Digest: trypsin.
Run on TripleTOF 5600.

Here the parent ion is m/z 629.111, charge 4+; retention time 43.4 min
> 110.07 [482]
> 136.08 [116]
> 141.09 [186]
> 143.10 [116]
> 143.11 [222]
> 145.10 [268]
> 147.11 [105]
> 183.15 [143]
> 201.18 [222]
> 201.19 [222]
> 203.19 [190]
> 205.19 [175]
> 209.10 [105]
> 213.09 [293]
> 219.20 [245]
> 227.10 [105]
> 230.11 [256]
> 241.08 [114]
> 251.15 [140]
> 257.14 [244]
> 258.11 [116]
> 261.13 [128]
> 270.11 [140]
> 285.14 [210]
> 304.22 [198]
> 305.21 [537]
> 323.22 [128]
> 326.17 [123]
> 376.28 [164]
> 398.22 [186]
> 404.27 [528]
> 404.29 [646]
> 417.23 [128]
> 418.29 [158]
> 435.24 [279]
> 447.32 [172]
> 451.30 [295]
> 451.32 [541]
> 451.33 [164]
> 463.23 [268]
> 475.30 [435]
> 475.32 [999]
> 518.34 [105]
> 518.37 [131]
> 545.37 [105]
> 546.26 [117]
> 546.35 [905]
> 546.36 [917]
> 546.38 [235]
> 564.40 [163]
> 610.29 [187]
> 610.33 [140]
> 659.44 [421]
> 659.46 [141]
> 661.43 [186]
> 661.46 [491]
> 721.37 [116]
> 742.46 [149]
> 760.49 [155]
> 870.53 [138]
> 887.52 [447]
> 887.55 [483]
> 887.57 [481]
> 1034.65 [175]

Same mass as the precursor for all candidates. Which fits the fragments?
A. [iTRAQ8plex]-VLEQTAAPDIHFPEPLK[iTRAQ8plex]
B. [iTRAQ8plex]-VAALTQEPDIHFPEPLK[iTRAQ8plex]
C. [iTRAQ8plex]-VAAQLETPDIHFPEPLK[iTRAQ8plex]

B; [iTRAQ8plex]-VAALTQEPDIHFPEPLK[iTRAQ8plex].

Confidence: 99%
Ion assignments: 110.07: imm(H) | 376.28: a_1 | 398.22: int. IHF | 404.29: b_1 | 447.32: a_2 | 451.32: y_1 | 463.23: int. PDIH | 475.32: b_2 | 518.37: a_3 | 546.36: b_3 | 564.40: y_2 | 659.44: b_4 | 661.46: y_3 | 760.49: b_5 | 870.53: b_6-H2O | 887.55: y_5